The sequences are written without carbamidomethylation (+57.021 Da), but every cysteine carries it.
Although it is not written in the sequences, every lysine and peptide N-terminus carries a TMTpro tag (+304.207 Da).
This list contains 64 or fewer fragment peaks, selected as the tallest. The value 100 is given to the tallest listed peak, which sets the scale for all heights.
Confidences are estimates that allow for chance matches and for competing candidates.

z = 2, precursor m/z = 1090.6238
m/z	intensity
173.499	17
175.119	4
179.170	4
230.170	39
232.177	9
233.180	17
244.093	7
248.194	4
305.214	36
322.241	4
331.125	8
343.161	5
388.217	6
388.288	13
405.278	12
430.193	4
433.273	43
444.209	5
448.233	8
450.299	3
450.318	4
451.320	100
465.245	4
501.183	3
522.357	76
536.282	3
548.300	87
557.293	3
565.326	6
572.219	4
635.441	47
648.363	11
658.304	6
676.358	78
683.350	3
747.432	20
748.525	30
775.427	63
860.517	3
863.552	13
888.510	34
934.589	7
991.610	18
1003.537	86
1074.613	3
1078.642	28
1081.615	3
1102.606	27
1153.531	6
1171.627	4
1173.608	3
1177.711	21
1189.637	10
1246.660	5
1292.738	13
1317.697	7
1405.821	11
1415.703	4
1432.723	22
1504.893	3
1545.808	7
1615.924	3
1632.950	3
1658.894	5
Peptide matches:
1. QDQVLDVSGADILAK | very high
PTMs: only the fixed ones
Chemical formula: C83[13C]14H164N20[15N]4O31
Monoisotopic mass: 2179.2345 Da
Error: -0.7 ppm
Matched intensity: 84%
Matched peaks: 244.09 is DQ internal, 305.21 is tag ion, 331.13 is SGAD internal, 343.16 is DQV internal, 405.28 is a1+, 433.27 is b1+, 451.32 is y1+, 522.36 is y2+, 548.30 is b2+, 635.44 is y3+, 648.36 is a3+, 676.36 is b3+, 747.43 is a4+, 748.53 is y4+, 775.43 is b4+, 860.52 is a5+, 863.55 is y5+, 888.51 is b5+, 934.59 is y6+, 991.61 is y7+, 1003.54 is b6+, 1074.61 is a7+, 1078.64 is y8+, 1081.62 is parent-H2O++, 1102.61 is b7+, 1171.63 is b8-H2O+, 1177.71 is y9+, 1189.64 is b8+, 1246.66 is b9+, 1292.74 is y10+, 1317.70 is b10+, 1405.82 is y11+, 1415.70 is b11-NH3+, 1432.72 is b11+, 1504.89 is y12+, 1545.81 is b12+, 1615.92 is y13-NH3+, 1632.95 is y13+, 1658.89 is b13+

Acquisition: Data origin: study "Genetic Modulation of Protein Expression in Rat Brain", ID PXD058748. organism=Rattus norvegicus. Experimental condition: material: whole brain. Proteolysis was carried out with trypsin. The measurements used Orbitrap Fusion as the mass spectrometer and HCD for fragmentation.